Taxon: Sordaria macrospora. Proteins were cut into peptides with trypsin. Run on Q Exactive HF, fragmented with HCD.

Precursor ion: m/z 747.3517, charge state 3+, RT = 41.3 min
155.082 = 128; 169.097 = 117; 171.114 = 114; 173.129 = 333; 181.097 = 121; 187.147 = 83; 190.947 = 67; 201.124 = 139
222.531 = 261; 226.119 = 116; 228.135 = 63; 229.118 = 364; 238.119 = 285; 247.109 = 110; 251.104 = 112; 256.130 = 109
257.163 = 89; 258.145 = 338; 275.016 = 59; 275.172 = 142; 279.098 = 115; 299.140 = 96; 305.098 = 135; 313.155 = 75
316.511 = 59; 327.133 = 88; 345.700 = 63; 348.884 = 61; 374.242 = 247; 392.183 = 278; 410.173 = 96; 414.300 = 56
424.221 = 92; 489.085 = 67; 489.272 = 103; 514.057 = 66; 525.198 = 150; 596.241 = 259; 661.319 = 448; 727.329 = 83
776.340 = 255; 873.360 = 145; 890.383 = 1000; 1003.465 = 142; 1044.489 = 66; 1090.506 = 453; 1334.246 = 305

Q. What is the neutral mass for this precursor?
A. From (m/z − 1.00728) × 3 we get 2239.033 Da.

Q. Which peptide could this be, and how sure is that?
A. IDYYTAPTGPASINDGDDVQK - very strong

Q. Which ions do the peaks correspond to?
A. 155.082 -> int GP, 169.097 -> int AP, 201.124 -> a2, 226.119 -> int GPA, 228.135 -> int IN, 229.118 -> b2, 238.119 -> int PTG-H2O, 251.104 -> int DY-CO, 256.130 -> int PTG, 257.163 -> y2-H2O, 258.145 -> y2-NH3, 275.172 -> y2, 279.098 -> int DY, 299.140 -> int YY-CO, 327.133 -> int YY, 374.242 -> y3, 392.183 -> b3, 424.221 -> int PTGPA, 489.272 -> y4, 661.319 -> y6, 727.329 -> b6, 776.340 -> y7, 873.360 -> y8-NH3, 890.383 -> y8, 1003.465 -> y9, 1090.506 -> y10

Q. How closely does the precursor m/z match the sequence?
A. Taking 747.3500 as the calculated m/z, the error equals +2.3 ppm.

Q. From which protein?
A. DCG1 protein (SMACR_06924, A0A8S8ZVU8), residues 81 to 101.

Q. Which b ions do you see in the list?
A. b2, b3 and b6.